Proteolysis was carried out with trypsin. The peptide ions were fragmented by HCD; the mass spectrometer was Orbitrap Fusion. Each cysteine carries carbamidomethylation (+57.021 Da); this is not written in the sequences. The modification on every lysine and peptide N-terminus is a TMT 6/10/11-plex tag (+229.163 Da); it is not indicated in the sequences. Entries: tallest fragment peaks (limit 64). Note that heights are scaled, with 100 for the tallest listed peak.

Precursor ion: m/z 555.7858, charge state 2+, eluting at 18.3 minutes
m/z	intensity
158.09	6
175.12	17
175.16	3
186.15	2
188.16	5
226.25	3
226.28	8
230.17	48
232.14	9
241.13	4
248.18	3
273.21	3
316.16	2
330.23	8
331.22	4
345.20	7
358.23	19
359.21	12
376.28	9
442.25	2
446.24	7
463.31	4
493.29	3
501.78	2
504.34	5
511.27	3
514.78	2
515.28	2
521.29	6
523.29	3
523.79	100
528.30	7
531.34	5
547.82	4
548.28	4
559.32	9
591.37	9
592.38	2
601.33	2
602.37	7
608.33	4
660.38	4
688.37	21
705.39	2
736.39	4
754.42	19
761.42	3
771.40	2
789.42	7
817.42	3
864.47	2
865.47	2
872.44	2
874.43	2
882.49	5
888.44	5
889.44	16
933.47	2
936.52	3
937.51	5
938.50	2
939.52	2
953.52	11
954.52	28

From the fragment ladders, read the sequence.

The precursor is at m/z 555.7858, its charge is 2+, and its neutral mass is 1109.557 Da.

b series, N-terminal residue first, counted from a proton (1.007):
b1 359.21: +358.20 = E with the terminal +229.16
b2 446.24: +87.03 = S
b3 559.32: +113.08 = L/I
b4 688.37: +129.05 = E
b5 789.42: +101.05 = T
Difference between MH+ less water and the last b ion: 303.13 = tentatively M(+15.99) + R, order unknown

Sequence with mass gaps: ESLET[gap 303.13]. L is written for L/I.

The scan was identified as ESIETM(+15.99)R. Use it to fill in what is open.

Gap 303.13 -> M(+15.99)R (303.137)
Peptide mass: 1109.559 Da (calculated).

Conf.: 0.98
Peaks accounted for: 523.79 = parent-CH4SO(2+), 230.17 = whole tag, 688.37 = b4, 175.12 = y1, 359.21 = b1, 559.32 = b3, 789.42 = b5, 446.24 = b2, 158.09 = y1-NH3, 531.34 = a3, 331.22 = a1, 761.42 = a5, 771.40 = b5-H2O, 601.33 = y5-CH4SO